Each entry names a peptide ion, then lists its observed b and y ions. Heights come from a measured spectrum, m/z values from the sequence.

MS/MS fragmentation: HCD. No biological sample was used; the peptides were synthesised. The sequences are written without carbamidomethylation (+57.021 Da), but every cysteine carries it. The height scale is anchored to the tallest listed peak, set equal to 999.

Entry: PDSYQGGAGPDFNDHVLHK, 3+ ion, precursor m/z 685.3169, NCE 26
  732.355,999 "y14²⁺"
  921.432,513 "y17²⁺"
  978.945,357 "y18²⁺"
  213.087,317 "b2"
  796.384,288 "y15²⁺"
  639.815,275 "y11²⁺"
  591.241,240 "b5"
  505.264,224 "y8²⁺"
  300.119,216 "b3"
  611.304,208 "y10²⁺"
  877.916,198 "y16²⁺"
  954.419,177 "b18²⁺"
  703.844,157 "y13²⁺"
  284.172,136 "y2"
  463.182,135 "b4"
  1045.422,117 "b11"
  147.113,114 "y1"
  776.321,91 "b8"
  862.453,91 "y7"
  633.383,90 "y5"
  397.256,85 "y3"
  675.333,84 "y12²⁺"
  779.813,83 "b15²⁺"
  317.195,82 "y5²⁺"
  885.890,72 "b17²⁺"
  1009.521,65 "y8"
  833.342,59 "b9"
  829.348,57 "b16²⁺"
  1221.601,51 "y10"
  748.410,47 "y6"
  1278.623,45 "y11"
  496.324,23 "y4"
  705.284,16 "b7"
  648.262,16 "b6"
  431.730,12 "y7²⁺"

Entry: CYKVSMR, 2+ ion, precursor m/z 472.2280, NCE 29
  620.355,999 "y5"
  492.260,787 "y4"
  393.191,421 "y3"
  175.119,293 "y1"
  324.101,168 "b2"
  392.213,153 "y6²⁺"
  783.418,152 "y6"
  310.681,91 "y5²⁺"
  306.159,25 "y2"
  452.196,23 "b3"
  551.265,22 "b4"

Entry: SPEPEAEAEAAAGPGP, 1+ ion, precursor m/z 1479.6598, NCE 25
  1153.501,999 "b12"
  1210.522,683 "b13"
  1082.464,613 "b11"
  1011.427,391 "b10"
  940.389,204 "b9"
  1166.532,158 "y13"
  1364.596,146 "b15"
  811.347,127 "b8"
  740.310,59 "b7"

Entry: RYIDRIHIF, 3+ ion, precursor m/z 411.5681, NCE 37
  352.696,999 "b5²⁺"
  477.767,456 "b7²⁺"
  548.283,351 "b4"
  166.086,260 "y1"
  409.238,154 "b6²⁺"
  800.441,139 "y6"
  817.468,123 "b6"
  433.256,84 "b3"
  320.172,57 "b2"
  279.170,26 "y2"
  416.229,20 "y3"
  457.266,14 "y7²⁺"
  704.384,11 "b5"

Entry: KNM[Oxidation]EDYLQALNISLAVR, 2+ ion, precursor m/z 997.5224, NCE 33
  956.589,999 "y9"
  175.119,796 "y1"
  885.552,558 "y8"
  772.468,510 "y7"
  545.341,496 "y5"
  345.224,220 "y3"
  658.425,220 "y6"
  243.145,196 "b2"
  458.309,150 "y4"
  634.250,141 "b5"
  274.187,128 "y2"
  910.398,68 "b7"
  390.181,67 "b3"
  519.223,56 "b4"
  797.313,53 "b6"
  725.356,34 "b12²⁺"

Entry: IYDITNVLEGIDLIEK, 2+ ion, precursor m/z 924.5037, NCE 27
  1029.583,999 "y9"
  392.182,632 "b3"
  1343.742,621 "y12"
  916.499,438 "y8"
  787.456,397 "y7"
  1242.694,376 "y11"
  1128.651,248 "y10"
  819.425,232 "b7"
  1571.853,200 "y14"
  617.350,189 "y5"
  277.155,155 "b2"
  276.155,128 "y2"
  502.324,97 "y4"
  389.239,90 "y3"
  1456.826,89 "y13"
  505.266,82 "b4"
  606.313,76 "b5"
  1572.852,66 "b14"
  720.356,59 "b6"
  730.435,58 "y6"
  932.509,55 "b8"
  1061.551,46 "b9"
  147.113,41 "y1"
  1118.573,31 "b10"
  1231.657,18 "b11"
  867.962,16 "y15²⁺"
  1346.684,10 "b12"
  1734.916,7 "y15"
  515.295,7 "y9²⁺"
  672.374,6 "y12²⁺"

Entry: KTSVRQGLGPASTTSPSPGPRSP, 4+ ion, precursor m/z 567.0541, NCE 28
  610.331,999 "y6"
  305.669,784 "y6²⁺"
  736.397,546 "b15²⁺"
  397.711,419 "y8²⁺"
  794.416,343 "y8"
  692.881,203 "b14²⁺"
  697.363,176 "y7"
  456.257,176 "y4"
  828.439,174 "b17²⁺"
  513.278,170 "y5"
  642.357,125 "b13²⁺"
  591.833,124 "b12²⁺"
  548.317,122 "b11²⁺"
  441.227,91 "y9²⁺"
  881.448,58 "y9"
  349.185,49 "y7²⁺"
  116.071,48 "y1"
  464.272,39 "b9²⁺"
  679.355,35 "y21³⁺"
  927.537,28 "b9"
  523.618,25 "b16³⁺"
  870.516,21 "b8"
  203.103,19 "y2"
  228.632,16 "y4²⁺"